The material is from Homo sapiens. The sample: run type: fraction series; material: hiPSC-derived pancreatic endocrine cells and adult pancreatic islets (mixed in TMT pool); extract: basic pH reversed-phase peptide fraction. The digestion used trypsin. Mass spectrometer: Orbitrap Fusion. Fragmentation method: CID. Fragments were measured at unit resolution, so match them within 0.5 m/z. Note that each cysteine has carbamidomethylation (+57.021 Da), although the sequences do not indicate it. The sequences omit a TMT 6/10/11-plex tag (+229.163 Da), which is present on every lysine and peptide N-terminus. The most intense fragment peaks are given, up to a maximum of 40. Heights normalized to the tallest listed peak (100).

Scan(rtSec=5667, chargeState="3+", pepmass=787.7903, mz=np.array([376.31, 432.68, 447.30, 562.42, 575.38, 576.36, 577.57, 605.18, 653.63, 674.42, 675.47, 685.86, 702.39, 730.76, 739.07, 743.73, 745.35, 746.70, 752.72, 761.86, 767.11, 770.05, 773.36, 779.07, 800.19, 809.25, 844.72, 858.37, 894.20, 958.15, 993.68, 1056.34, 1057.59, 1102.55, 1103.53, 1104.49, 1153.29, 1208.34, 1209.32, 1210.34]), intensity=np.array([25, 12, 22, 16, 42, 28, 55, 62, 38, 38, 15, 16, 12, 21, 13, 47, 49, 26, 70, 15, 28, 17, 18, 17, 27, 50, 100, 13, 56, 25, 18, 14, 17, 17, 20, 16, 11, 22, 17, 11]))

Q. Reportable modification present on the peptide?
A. No reportable modification.

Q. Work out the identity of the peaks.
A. [(376.31, "y(1)"), (447.30, "y(2)"), (575.38, "y(3)"), (577.57, "y(9)++"), (653.63, "b(7)++"), (674.42, "y(4)"), (675.47, "y(4) isotope"), (745.35, "y(5)"), (752.72, "b(9)++"), (809.25, "b(10)++"), (844.72, "b(11)++"), (894.20, "b(12)++"), (958.15, "b(13)++"), (993.68, "b(14)++")]

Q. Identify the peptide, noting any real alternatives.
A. KFECQGPPTLAVQAK (confidence 99%)

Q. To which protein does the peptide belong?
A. Slit homolog 1 protein (SLIT1, O75093), residues 911 to 925.

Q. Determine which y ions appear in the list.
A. y1, y2, y3, y4, y5 and y9.